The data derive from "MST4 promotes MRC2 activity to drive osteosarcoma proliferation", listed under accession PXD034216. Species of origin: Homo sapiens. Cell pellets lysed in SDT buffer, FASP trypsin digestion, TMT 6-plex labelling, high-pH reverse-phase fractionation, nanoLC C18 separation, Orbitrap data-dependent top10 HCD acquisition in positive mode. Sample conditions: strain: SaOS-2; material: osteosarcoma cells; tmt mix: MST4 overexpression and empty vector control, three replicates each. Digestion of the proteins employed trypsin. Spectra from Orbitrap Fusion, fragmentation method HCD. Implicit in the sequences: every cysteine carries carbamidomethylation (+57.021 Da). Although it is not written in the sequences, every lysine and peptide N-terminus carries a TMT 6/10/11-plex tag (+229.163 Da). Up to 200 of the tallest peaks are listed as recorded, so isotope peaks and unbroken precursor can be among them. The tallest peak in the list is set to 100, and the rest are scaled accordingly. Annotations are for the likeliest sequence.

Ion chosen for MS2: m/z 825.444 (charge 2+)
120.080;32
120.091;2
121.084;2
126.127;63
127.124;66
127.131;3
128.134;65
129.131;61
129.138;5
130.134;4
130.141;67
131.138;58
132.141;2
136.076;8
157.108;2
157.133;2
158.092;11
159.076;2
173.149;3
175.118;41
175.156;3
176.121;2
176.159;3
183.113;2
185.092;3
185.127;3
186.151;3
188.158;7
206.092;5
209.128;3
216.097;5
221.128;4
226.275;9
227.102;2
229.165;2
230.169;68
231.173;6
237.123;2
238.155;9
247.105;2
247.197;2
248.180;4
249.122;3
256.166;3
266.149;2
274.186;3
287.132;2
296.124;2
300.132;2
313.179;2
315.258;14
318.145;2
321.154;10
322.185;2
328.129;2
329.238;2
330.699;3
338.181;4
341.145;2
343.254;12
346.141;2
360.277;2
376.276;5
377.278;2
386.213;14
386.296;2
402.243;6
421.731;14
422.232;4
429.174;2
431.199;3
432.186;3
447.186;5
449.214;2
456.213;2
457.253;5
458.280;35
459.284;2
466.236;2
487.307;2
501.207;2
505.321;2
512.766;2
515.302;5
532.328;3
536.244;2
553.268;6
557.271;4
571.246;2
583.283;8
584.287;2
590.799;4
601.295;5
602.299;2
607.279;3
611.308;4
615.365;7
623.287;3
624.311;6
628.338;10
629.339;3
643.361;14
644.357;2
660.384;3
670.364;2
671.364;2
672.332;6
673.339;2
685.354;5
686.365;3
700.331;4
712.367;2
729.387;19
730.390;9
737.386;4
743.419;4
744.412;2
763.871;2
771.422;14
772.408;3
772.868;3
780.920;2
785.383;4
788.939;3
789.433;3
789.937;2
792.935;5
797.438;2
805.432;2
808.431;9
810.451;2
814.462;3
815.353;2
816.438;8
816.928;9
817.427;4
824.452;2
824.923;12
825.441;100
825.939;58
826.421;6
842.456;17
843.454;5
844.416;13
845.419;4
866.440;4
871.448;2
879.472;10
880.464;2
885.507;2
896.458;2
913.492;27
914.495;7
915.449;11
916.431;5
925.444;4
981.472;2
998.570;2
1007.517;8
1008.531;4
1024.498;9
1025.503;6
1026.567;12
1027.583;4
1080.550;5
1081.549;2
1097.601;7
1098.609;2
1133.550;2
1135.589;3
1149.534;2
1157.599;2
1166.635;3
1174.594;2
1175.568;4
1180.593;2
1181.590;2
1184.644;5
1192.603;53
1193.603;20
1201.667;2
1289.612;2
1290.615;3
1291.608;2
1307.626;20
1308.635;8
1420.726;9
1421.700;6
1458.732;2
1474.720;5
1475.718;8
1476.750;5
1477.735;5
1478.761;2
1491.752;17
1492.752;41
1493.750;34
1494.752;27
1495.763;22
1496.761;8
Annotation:
126.127  reporter ion
127.124  reporter ion
127.131  reporter ion
128.134  reporter ion
129.131  reporter ion
129.138  reporter ion
130.134  reporter ion
130.141  reporter ion
131.138  reporter ion
132.141  reporter ion iso1
136.076  immonium Y
157.108  y1-H2O
157.133  int. AL-CO
158.092  y1-NH3
159.076  int. AS
175.118  y1
176.121  y1 iso1
185.127  int. AL
216.097  int. SQ
230.169  tag ion
231.173  tag ion iso1
256.166  int. AAL
287.132  int. ASQ
315.258  a1
321.154  y2-NH3
338.181  y2
343.254  b1
429.174  int. N[+0.9840]GQQ
449.214  y3-NH3
458.280  b2
459.284  b2 iso1
466.236  y3
487.307  a3
515.302  b3
536.244  y4-NH3
553.268  y4
607.279  y5-NH3
615.365  a4
624.311  y5
643.361  b4
737.386  y6
743.419  a5
771.422  b5
808.431  y7
814.462  a6
816.438  p-H2O^2+
816.928  p-NH3^2+
817.427  p-NH3^2+ iso1
825.441  p^2+
825.939  p^2+ iso1
842.456  b6
843.454  b6 iso1
879.472  y8
896.458  b7-NH3
913.492  b7
914.495  b7 iso1
1007.517  y9
1026.567  b8
1097.601  b9
1098.609  b9 iso1
1135.589  y10
1166.635  b10-H2O
1174.594  y11-H2O
1175.568  y11-NH3
1184.644  b10
1192.603  y11
1193.603  y11 iso1
1289.612  y12-H2O
1290.615  y12-NH3
1291.608  y12-NH3 iso1
1307.626  y12
1308.635  y12 iso1
1458.732  b12-NH3
Putative peptide: LN[+0.9840]GQQAALASQYR (99%)
Formula: C68[13C]4H117N20[15N]O23
Theoretical neutral mass: 1648.8736 Da
Explained intensity: 63%
Backbone bonds with an ion: 12 of 12
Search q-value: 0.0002
Protein: Protein PRRC2C (PRRC2C, Q9Y520)
Position in protein: 230-242
Species: Homo sapiens
Order not shown by the fragments: none